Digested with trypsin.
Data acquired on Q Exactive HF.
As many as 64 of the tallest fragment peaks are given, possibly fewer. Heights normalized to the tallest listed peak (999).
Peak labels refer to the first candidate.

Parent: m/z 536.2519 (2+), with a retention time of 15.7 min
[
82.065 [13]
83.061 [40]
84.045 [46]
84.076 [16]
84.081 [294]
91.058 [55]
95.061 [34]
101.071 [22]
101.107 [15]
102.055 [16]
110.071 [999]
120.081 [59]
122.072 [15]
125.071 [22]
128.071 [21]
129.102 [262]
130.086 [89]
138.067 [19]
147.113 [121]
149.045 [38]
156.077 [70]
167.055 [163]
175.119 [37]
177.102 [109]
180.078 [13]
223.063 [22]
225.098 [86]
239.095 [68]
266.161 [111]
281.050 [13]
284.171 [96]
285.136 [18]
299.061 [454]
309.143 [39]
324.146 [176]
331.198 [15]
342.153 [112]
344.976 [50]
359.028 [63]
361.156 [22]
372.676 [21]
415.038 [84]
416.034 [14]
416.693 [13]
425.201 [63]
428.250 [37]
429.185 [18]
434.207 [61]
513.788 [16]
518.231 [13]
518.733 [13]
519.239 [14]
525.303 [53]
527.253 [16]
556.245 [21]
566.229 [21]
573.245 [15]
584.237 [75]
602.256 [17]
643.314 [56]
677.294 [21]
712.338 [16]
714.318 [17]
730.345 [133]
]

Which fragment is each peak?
{"y1": 147.113, "y2": 284.171, "y6": 643.314, "y7": 730.345, "y8++": 434.207, "b3": 342.153, "b4": 429.185, "b6": 573.245, "y1-H2O": 129.102, "y1-NH3": 130.086, "y2-H2O": 266.161, "y5-NH3++": 285.136, "y7-H2O": 712.338, "y8-H2O++": 425.201, "b3-H2O": 324.146, "a2": 177.102, "parent-H2O++": 527.253, "int HS": 225.098, "Q-NH3 immonium": 84.045, "K-NH3 immonium": 84.081, "Q immonium": 101.071, "K immonium": 101.107, "H immonium": 110.071, "F immonium": 120.081}

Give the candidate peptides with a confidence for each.
1) GFHSGSSQHK - 99%

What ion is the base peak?
The peak at m/z 110.071 belongs to H immonium, i.e. the immonium ion of histidine.

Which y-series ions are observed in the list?
y1, y2, y6, y7 and y8.

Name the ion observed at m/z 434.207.
You are looking at y8++ at m/z 434.207, which corresponds to the last 8 residues (HSGSSQHK), charge 2+.